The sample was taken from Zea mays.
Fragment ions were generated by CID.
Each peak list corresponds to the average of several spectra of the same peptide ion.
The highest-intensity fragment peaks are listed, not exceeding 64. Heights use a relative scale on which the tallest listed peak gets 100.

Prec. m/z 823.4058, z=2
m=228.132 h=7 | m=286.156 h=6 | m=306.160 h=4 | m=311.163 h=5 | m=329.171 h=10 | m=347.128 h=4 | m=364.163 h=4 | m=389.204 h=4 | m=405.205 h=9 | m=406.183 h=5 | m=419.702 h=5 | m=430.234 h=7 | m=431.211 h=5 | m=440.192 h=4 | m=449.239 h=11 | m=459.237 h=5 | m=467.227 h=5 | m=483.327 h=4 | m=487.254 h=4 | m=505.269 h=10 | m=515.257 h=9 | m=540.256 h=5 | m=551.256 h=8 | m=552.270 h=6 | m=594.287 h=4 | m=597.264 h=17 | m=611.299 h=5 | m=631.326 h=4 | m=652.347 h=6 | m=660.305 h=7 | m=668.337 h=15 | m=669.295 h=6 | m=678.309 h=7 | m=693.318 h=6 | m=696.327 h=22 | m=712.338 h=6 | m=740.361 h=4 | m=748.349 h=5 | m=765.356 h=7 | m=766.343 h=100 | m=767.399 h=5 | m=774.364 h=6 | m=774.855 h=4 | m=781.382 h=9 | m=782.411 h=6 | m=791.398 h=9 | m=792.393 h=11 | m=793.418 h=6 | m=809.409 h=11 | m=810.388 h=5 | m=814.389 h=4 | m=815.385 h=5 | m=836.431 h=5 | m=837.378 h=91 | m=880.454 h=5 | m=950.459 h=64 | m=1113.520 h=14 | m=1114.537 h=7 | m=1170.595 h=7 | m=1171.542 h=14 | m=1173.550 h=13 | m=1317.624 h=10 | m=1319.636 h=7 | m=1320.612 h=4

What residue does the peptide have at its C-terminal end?
Residue: arginine (R).

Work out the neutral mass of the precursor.
It comes to 1644.797 Da, via (m/z − 1.00728) × 2.

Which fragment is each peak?
306.160	y_2
540.256	y_4
669.295	y_5
766.343	y_6
837.378	y_7
950.459	y_8
1113.520	y_9
1317.624	y_11
228.132	b_3
329.171	b_4
696.327	b_7
809.409	b_8
880.454	b_9
748.349	y_6-H2O
467.227	y_8-NH3 2+
765.356	y_14-NH3 2+
311.163	b_4-H2O
515.257	b_6-H2O
678.309	b_7-H2O
791.398	b_8-H2O
668.337	a_7
814.389	precursor-H2O 2+
405.205	internal GYLA
1114.537	y_9 13C

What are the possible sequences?
VAGTFGYLAPEYAMR
Estimated probability: 99%

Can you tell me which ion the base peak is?
Ion y_6 is the peak at m/z 766.343: the last 6 residues (PEYAMR), charge 1+.

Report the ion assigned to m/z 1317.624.
What appears at m/z 1317.624 is y_11, namely the last 11 residues (FGYLAPEYAMR), charge 1+.